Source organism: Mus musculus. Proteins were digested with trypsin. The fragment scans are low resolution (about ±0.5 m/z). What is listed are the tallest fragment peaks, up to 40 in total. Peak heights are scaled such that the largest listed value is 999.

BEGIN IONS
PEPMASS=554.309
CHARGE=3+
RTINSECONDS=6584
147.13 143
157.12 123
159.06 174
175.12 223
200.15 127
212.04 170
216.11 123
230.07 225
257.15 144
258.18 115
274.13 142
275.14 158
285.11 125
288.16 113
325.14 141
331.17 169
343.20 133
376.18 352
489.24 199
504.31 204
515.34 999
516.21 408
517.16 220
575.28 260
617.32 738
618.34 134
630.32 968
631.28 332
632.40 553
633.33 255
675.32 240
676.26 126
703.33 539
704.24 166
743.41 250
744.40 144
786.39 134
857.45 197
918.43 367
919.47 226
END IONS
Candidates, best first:
- RFSLAGATNLN[+0.9840]GGLLR | firm, 98%
PTMs: deamidation on N11; Formula: C72H121N23O22; Share of listed intensity explained: 60%; Species: Mus musculus
Ion assignments: 515.34 = y5 | 630.32 = y6 | 632.40 = b6 | 703.33 = b7 | 918.43 = b9 | 631.28 = y6 isotope | 575.28 = b5 | 633.33 = b6 isotope | 743.41 = y7 | 675.32 = a7 | 919.47 = b9 isotope | 175.12 = y1 | 504.31 = b4 | 857.45 = y8 | 704.24 = b7 isotope | 744.40 = y7 isotope | 786.39 = b8-H2O | 157.12 = y1-H2O | 288.16 = y2